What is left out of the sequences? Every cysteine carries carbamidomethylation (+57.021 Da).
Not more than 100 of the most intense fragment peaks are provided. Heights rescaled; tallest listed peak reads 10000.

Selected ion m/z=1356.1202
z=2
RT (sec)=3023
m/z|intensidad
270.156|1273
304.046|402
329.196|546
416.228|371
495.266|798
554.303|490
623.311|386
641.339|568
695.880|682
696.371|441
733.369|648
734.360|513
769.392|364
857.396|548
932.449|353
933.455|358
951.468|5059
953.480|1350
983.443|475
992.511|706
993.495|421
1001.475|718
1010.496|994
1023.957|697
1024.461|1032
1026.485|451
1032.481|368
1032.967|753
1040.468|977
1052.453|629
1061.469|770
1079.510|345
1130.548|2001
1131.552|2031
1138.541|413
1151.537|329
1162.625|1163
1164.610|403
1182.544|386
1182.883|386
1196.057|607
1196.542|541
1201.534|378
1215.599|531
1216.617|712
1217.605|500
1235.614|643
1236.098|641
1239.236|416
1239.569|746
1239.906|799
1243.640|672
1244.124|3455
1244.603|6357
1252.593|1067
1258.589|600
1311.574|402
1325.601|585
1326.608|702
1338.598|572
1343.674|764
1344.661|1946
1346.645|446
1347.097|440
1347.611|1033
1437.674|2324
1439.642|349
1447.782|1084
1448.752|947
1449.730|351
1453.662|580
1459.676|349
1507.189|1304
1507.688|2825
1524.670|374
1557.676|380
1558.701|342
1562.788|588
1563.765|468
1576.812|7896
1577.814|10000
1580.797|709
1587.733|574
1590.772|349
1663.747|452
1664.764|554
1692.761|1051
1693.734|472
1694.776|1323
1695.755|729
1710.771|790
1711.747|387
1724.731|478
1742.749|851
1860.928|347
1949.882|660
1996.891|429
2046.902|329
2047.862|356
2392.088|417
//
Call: GFSGLQGP(+15.99)P(+15.99)GSP(+15.99)GSP(+15.99)GEQGPSGASGPAGPR 0.35; alternatively GFSGLQGPP(+15.99)GSP(+15.99)GSP(+15.99)GEQGP(+15.99)SGASGPAGPR 0.05
Assigned peaks (first sequence): 329.20 -> y3, 554.30 -> y6, 641.34 -> y7, 769.39 -> y9, 953.48 -> y11, 1010.50 -> y12, 1023.96 -> y23-H2O 2+, 1024.46 -> y23-NH3 2+, 1032.97 -> y23 2+, 1052.45 -> y24-H2O 2+, 1061.47 -> y24 2+, 1138.54 -> y13, 1201.53 -> y27-H2O 2+, 1347.10 -> parent-H2O 2+, 1347.61 -> parent-NH3 2+, 1437.67 -> y16, 1507.69 -> y17-NH3, 1694.78 -> y19, 2046.90 -> y23-H2O, 2047.86 -> y23-NH3

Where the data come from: organism=Mus musculus. Enzyme used for proteolysis: trypsin. MS instrument: Q Exactive HF | fragmentation: HCD.